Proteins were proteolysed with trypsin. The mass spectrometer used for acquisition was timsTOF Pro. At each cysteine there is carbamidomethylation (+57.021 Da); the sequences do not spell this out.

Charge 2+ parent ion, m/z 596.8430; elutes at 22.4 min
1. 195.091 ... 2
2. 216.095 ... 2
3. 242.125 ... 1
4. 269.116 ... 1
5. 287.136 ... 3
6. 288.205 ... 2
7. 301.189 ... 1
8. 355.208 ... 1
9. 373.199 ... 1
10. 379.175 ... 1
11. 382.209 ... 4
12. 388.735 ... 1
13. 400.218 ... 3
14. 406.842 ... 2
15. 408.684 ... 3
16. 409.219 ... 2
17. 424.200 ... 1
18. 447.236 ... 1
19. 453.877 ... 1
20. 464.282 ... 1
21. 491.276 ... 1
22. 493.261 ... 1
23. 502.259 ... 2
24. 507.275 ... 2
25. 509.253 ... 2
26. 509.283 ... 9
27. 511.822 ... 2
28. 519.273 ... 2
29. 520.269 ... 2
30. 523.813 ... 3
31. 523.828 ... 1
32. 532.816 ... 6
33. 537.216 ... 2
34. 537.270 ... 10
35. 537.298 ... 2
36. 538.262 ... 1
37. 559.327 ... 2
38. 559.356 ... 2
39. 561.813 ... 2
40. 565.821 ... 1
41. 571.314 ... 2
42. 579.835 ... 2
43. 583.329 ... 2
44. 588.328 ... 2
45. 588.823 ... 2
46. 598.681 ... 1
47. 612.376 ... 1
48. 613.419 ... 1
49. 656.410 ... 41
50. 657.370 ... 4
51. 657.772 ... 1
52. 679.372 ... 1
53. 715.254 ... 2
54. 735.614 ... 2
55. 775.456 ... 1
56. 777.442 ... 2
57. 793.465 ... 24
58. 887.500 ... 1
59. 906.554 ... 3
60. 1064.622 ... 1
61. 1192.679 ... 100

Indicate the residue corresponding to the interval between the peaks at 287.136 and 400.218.
The observed gap, 113.082, agrees with the residue mass of leucine or isoleucine (L/I), 113.084.

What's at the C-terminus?
Arginine [R].

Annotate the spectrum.
| m/z | ion |
|---|---|
| 288.205 | y2 |
| 559.356 | y5 |
| 656.410 | y6 |
| 793.465 | y7 |
| 906.554 | y8 |
| 1064.622 | y10 |
| 532.816 | y10 2+ |
| 287.136 | b4 |
| 400.218 | b5 |
| 537.270 | b6 |
| 775.456 | y7-H2O |
| 523.813 | y10-H2O 2+ |
| 559.327 | y11-H2O 2+ |
| 382.209 | b5-H2O |
| 519.273 | b6-H2O |
| 509.283 | a6 |
| 588.328 | precursor-NH3 2+ |
| 1192.679 | precursor |
| 409.219 | GTLH internal |

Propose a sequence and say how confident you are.
GAGTLHPATVLR
Confidence: confident